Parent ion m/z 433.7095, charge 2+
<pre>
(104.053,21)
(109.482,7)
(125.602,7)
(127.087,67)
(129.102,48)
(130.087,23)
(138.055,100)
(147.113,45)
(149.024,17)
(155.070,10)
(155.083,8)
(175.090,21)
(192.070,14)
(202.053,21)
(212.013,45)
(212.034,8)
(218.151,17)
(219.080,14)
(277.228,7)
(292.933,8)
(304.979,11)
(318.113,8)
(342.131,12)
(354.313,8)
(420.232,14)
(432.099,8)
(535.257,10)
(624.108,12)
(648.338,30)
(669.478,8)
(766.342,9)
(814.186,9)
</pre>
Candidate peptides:
#1 AM[Oxidation]IDMAAK	high, 99%
Mods: oxidation on M2
Molecular formula: C35H63N9O12S2
Theoretical neutral mass: 865.4038 Da
Precursor mass error: +0.8 ppm
Bond coverage: 5 of 7
Organism: Bacillus subtilis
Stretches of unproven order: A1-M2, M5-A6
Ion assignments: imm M at 104.053 | y1-H2O at 129.102 | y1-NH3 at 130.087 | y1 at 147.113 | b2-CH4SO at 155.083 | y2 at 218.151 | b2 at 219.080 | DMA internal at 318.113 | y4 at 420.232 | y5 at 535.257 | y6 at 648.338

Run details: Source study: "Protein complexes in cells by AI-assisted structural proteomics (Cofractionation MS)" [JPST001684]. Sample: Bacillus subtilis subsp. subtilis str. 168. Conditions of this sample: strain: 168. The peptides result from digestion with trypsin. Acquisition instrument: Q Exactive.